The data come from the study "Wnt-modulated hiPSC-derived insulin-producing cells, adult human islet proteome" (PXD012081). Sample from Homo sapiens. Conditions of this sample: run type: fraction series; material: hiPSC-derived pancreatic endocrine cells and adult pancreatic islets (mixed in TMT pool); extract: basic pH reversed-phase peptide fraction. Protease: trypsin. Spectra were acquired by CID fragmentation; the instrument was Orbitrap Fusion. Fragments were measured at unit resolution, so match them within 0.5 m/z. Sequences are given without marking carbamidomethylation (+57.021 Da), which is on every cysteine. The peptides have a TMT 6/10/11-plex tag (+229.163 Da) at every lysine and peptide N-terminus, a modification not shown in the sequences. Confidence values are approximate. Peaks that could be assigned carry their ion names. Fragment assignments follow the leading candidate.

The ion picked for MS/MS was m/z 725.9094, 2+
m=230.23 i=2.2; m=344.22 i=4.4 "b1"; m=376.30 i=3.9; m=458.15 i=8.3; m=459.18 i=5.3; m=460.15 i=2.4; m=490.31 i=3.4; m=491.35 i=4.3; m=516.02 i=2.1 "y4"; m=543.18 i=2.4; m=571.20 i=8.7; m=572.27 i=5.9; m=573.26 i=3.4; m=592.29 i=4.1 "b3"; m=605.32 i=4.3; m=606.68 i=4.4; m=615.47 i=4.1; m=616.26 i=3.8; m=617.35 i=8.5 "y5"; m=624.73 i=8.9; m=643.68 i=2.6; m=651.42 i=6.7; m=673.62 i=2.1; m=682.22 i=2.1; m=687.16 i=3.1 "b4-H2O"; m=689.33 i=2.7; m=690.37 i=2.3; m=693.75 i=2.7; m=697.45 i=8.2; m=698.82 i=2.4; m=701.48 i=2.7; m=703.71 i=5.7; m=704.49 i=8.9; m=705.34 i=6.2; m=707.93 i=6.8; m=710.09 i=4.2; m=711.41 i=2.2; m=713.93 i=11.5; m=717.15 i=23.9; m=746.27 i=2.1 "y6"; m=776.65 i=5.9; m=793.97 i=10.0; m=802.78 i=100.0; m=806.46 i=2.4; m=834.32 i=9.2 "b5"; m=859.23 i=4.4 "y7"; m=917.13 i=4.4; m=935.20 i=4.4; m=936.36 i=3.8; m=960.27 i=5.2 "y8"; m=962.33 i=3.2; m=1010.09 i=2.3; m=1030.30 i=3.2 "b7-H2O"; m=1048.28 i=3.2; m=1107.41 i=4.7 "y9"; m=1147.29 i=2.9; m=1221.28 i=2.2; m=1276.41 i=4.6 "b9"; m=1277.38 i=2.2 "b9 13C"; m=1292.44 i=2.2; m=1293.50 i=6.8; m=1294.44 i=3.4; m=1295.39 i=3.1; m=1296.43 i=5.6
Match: NFTLETIVER, secure
Modified residues: only the fixed ones
Formula: C62[13C]4H108N15[15N]O20
Calculated monoisotopic mass: 1449.8030 Da
Error: +0.8 ppm
Matched intensity: 14%
Neutral mass: 1449.804 Da